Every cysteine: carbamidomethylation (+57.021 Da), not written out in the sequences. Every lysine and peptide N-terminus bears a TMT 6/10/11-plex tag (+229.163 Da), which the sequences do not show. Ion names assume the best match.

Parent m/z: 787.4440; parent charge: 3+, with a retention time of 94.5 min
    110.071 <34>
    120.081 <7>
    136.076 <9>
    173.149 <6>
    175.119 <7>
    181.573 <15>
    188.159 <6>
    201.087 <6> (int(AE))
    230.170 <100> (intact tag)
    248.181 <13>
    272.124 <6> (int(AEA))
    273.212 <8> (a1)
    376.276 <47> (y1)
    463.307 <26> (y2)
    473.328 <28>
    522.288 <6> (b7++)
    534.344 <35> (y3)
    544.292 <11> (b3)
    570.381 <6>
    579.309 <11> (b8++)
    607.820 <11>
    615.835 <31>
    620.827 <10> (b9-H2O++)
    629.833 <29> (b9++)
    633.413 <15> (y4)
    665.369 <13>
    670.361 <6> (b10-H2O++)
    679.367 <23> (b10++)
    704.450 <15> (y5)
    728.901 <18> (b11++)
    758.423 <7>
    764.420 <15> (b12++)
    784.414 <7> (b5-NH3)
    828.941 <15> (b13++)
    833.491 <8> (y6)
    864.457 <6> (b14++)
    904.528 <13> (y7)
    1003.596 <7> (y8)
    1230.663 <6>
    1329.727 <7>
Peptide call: AQDRTLENTVVAEAVASK
Posterior probability: 0.99
Alternative assignments: none found
Mods: only the fixed ones
Formula: C95[13C]8H176N26[15N]2O34
Cleavages seen: 12 of 17
Source protein: Diacylglycerol kinase eta (Dgkh, D3YXJ0)
Position in protein: 526-543
Species: Mus musculus
Neutral mass: 2359.310 Da
Residues whose order the peaks leave open: A1-D3, R4-E7

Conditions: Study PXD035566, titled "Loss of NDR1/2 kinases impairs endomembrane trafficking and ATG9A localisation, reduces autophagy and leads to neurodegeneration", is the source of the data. The sample material stems from Mus musculus. The sample: strain: C57BL/6J background; material: hippocampus; time: postnatal day 20; extract: total proteome (phospho-enrichment flow-through), high-pH reversed-phase fraction; tmt mix: 5 control and 5 Ndr1/2 double knockout hippocampi; fraction: high-pH fraction 4. The peptides come from proteins digested with trypsin. Spectra were recorded on Orbitrap Eclipse using HCD fragmentation.